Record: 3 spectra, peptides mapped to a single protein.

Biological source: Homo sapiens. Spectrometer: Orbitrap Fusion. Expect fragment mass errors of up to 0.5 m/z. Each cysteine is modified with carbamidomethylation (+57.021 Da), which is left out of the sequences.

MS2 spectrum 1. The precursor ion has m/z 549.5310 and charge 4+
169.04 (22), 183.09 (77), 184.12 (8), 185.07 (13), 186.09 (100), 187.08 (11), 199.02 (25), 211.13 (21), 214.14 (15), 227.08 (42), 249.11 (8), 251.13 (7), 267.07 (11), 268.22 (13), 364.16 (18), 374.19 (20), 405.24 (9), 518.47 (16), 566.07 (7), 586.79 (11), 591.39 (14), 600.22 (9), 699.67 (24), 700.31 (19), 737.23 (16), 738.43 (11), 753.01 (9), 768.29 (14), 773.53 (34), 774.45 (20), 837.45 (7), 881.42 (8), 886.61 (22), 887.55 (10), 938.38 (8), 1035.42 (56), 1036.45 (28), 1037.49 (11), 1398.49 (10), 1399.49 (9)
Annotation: 268.22 (y2+ +LK[Label:13C(6)15N(2)]); 405.24 (y3+ +H); 938.38 (y7+); 1035.42 (y8+ +P); 518.47 (y8++); 586.79 (y9++ +H); 1398.49 (y11+ +PE); 699.67 (y11++); 773.53 (y12++ +F); 886.61 (y14++ +PE); 591.39 (y14+++); 214.14 (b2+ +NV); 251.13 (y2-NH3+); 186.09 (a2+); 1036.45 (y8+ 13C); 1399.49 (y11+ 13C)
Interpretation: NVPLPEFPEHPFQEEHLK[Label:13C(6)15N(2)]
Posterior probability: 0.99

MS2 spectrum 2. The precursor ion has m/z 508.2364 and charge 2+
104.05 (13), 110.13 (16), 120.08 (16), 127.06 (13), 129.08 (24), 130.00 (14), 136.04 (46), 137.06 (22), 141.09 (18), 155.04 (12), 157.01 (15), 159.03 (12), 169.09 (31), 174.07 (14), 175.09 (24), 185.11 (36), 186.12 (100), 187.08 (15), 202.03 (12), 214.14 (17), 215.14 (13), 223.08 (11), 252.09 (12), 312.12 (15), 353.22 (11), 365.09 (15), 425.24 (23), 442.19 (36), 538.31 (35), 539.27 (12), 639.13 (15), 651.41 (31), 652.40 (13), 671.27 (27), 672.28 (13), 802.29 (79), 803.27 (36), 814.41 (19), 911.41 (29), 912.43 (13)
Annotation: 185.11 (y1+ +R[Label:13C(6)15N(4)]); 442.19 (y3+ +AW); 671.27 (y5+ +ND); 802.29 (y6+ +M); 214.14 (b2+ +NV); 353.22 (y2-H2O+); 425.24 (y3-NH3+); 186.12 (a2+); 104.05 (imm. M); 159.03 (imm. W); 672.28 (y5+ 13C); 803.27 (y6+ 13C)
Interpretation: NVMNDAWR[Label:13C(6)15N(4)]
Posterior probability: 0.99

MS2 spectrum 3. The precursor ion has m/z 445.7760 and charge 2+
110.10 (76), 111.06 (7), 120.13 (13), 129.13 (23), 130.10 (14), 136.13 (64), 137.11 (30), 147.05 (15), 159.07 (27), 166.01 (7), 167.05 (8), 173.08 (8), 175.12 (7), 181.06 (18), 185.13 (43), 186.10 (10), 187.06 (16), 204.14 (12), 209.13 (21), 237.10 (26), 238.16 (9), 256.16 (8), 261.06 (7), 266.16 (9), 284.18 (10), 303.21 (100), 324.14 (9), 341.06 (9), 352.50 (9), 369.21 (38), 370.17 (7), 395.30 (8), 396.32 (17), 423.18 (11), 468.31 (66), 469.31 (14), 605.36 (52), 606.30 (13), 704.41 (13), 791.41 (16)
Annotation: 185.13 (y1+ +R[Label:13C(6)15N(4)]); 256.16 (y2+ +A); 369.21 (y3+ +L); 468.31 (y4+ +V); 605.36 (y5+ +H); 303.21 (y5++); 704.41 (y6+ +V); 791.41 (y7+ +S); 396.32 (y7++); 187.06 (b2+ +VS); 423.18 (b4+ +VH); 167.05 (y1-H2O+); 159.07 (a2+); 395.30 (a4+); 110.10 (imm. H); 370.17 (y3+ 13C); 469.31 (y4+ 13C); 606.30 (y5+ 13C)
Interpretation: VSVHVLAR[Label:13C(6)15N(4)]
Posterior probability: 0.99

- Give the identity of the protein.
  Insulin-degrading enzyme (IDE, P14735).

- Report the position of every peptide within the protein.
  NVMNDAWR (193-200), NVPLPEFPEHPFQEEHLK (282-299), VSVHVLAR (954-961).

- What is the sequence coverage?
  Sequence coverage: 34/1019 residues, 3%.